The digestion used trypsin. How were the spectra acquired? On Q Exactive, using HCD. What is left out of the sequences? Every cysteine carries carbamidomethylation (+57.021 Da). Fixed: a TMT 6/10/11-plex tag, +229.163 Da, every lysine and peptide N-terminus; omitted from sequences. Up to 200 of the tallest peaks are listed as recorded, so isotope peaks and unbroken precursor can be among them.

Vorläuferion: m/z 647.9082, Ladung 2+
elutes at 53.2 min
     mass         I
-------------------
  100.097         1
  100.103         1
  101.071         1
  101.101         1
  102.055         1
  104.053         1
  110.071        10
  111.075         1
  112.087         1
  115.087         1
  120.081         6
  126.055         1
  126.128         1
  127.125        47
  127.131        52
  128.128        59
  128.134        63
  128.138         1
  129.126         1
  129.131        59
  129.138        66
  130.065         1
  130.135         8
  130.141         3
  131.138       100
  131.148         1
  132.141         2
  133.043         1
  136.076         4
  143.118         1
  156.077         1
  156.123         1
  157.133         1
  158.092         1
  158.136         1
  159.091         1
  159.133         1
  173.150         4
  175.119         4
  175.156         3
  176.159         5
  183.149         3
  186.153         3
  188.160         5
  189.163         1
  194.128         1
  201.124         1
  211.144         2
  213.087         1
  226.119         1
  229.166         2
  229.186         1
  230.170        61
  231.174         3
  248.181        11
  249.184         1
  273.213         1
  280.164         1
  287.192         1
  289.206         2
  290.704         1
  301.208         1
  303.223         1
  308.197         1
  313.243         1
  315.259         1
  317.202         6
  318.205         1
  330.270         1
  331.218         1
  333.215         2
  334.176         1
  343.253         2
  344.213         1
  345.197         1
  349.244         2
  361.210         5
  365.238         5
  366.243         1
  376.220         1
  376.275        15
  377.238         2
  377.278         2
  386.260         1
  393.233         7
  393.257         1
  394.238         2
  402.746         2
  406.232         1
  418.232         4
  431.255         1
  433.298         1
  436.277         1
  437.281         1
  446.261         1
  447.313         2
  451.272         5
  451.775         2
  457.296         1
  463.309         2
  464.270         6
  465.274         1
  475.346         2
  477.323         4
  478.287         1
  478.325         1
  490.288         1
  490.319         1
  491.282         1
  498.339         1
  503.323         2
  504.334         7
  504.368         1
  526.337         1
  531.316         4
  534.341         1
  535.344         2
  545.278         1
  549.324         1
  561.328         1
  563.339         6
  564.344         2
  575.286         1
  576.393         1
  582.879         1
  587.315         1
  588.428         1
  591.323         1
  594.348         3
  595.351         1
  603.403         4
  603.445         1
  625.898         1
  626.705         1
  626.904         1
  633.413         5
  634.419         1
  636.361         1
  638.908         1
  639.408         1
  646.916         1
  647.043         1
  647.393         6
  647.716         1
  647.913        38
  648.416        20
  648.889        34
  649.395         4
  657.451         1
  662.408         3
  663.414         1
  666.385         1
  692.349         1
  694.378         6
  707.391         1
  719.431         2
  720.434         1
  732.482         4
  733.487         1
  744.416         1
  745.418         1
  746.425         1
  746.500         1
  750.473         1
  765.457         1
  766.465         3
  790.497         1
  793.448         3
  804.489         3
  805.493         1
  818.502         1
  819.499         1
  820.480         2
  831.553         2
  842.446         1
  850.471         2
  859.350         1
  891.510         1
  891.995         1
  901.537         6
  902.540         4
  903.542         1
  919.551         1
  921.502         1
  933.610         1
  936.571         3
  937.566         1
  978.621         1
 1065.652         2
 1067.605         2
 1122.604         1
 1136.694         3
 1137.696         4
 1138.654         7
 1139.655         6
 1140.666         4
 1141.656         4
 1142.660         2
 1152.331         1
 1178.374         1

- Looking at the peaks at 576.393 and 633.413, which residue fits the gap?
  The distance between the peaks is 57.020, which fits the residue mass of glycine (G), 57.021.

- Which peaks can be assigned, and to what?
  y1 376.275
y2 477.323
y3 576.393
y4 633.413
y5 732.482
y6 831.553
y7 978.621
b1 317.202
b2 464.270
b3 563.339
b4 662.408
b5 719.431
b6 818.502
b7 919.551
b2-H2O 446.261
b7-H2O 901.537
a1 289.206
a2 436.277
a3 535.344
a6 790.497
parent-H2O²⁺ 638.908
parent²⁺ 647.913
imm F 120.081
intact tag 230.170
reporter ion 126.128
reporter ion 127.125
reporter ion 127.131
reporter ion 128.128
reporter ion 128.134
reporter ion 128.138
reporter ion 129.126
reporter ion 129.131
reporter ion 129.138
reporter ion 130.135
reporter ion 130.141
reporter ion 131.138
reporter ion 131.148
reporter ion isotope 132.141
intact tag isotope 231.174
b1 isotope 318.205
y1 isotope 377.278
a2 isotope 437.281
b2 isotope 465.274
y2 isotope 478.325
b3 isotope 564.344
y4 isotope 634.419
parent-H2O²⁺ isotope 639.408
parent²⁺ isotope 648.416
b4 isotope 663.414
b5 isotope 720.434
y5 isotope 733.487
b6 isotope 819.499
b7-H2O isotope 902.540
b7-H2O 2nd isotope 903.542

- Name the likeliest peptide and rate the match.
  {"SFVVGVTK": "very strong"}

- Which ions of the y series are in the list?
  y1, y2, y3, y4, y5, y6 and y7.

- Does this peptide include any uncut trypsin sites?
  None were missed.

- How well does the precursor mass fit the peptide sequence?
  Using the theoretical m/z of 647.9104, one obtains an error of -3.4 ppm.

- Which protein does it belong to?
  Proliferation-associated 2G4, b (pa2g4b, I3K2G4), residues 124 to 131.